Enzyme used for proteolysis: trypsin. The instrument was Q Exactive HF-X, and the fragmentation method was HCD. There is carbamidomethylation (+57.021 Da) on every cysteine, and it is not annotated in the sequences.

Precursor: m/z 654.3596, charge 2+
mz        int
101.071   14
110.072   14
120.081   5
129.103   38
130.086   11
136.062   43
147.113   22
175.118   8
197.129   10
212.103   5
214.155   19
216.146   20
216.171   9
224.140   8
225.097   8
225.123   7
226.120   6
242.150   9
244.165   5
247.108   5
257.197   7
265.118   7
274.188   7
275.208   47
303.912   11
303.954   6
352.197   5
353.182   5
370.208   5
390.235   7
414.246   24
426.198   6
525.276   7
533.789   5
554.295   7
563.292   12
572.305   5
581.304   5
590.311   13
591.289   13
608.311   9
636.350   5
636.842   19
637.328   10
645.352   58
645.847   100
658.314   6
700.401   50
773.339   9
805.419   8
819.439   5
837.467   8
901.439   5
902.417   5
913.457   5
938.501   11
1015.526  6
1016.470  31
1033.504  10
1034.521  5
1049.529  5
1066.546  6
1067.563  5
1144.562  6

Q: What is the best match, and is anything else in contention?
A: QLQTHPNVDKK (prob. 99%)

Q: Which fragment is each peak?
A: 101.07 = a1, 110.07 = H immonium, 129.10 = y1-H2O, 130.09 = y1-NH3, 147.11 = y1, 212.10 = internal PN, 214.16 = a2, 224.14 = b2-H2O, 225.12 = b2-NH3, 242.15 = b2, 257.20 = y2-H2O, 275.21 = y2, 352.20 = b3-H2O, 353.18 = b6(2+), 370.21 = b3, 390.24 = y3, 426.20 = internal PNVD, 525.28 = y9-NH3(2+), 533.79 = y9(2+), 554.30 = internal PNVDK, 572.31 = b10-H2O(2+), 581.30 = b10(2+), 590.31 = b5-H2O, 591.29 = b5-NH3, 608.31 = b5, 645.35 = p-H2O(2+), 645.85 = p-NH3(2+), 700.40 = y6, 819.44 = y7-H2O, 837.47 = y7, 901.44 = b8-NH3, 938.50 = y8, 1016.47 = b9-NH3, 1033.50 = b9, 1049.53 = y9-NH3, 1066.55 = y9, 1144.56 = b10-NH3

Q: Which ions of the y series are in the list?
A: y1, y2, y3, y6, y7, y8 and y9.